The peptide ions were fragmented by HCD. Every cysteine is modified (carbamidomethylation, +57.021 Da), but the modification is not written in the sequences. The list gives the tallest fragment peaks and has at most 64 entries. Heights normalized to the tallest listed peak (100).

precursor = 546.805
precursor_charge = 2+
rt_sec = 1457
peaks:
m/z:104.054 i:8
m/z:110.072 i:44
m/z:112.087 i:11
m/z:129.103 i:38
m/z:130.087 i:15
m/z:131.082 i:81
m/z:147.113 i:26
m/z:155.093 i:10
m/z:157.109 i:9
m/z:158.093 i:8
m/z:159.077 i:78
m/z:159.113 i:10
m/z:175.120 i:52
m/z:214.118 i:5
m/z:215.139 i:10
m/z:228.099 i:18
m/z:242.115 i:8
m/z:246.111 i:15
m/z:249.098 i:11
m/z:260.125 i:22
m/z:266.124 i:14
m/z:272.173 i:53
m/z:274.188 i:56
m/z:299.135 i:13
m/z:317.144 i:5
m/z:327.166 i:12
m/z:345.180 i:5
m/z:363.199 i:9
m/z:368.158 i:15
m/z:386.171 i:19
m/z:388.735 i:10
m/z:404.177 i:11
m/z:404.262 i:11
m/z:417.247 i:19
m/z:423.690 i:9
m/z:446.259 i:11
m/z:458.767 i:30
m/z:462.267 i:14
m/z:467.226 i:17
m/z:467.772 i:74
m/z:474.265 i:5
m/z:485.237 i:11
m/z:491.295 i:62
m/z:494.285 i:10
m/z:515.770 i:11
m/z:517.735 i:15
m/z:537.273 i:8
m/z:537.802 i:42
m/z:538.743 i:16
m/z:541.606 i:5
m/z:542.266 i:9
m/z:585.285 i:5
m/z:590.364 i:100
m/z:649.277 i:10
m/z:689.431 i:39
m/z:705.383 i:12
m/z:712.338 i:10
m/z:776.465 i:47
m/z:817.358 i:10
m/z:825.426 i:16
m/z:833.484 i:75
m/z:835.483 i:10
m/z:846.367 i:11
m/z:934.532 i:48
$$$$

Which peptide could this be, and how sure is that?
SATGSVVSTRK
Assignment confidence: 0.99

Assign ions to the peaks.
y5+ at 590.364, a2+ at 131.082, b2+ at 159.077, y8+ at 833.484, y9++ at 467.772, y4+ at 491.295, y9+ at 934.532, y7+ at 776.465, precursor-H2O++ at 537.802, y6+ at 689.431, y1-H2O+ at 129.103, y9-H2O++ at 458.767, y1+ at 147.113, b3+ at 260.125, b5-H2O+ at 386.171, y8++ at 417.247, internal TGS-H2O at 228.099, internal TGS at 246.111, y1-NH3+ at 130.087, b4-H2O+ at 299.135, imm R-NH3 at 112.087, b5+ at 404.177, y3+ at 404.262, b6-H2O+ at 485.237, y7++ at 388.735, y10-H2O++ at 494.285, b3-H2O+ at 242.115, internal TGSV at 345.180, y4-NH3+ at 474.265, b4+ at 317.144

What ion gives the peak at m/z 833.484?
The ion observed at m/z 833.484 is y8+. It represents the last 8 residues (GSVVSTRK), charge 1+.

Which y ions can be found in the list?
y1, y3, y4, y5, y6, y7, y8 and y9.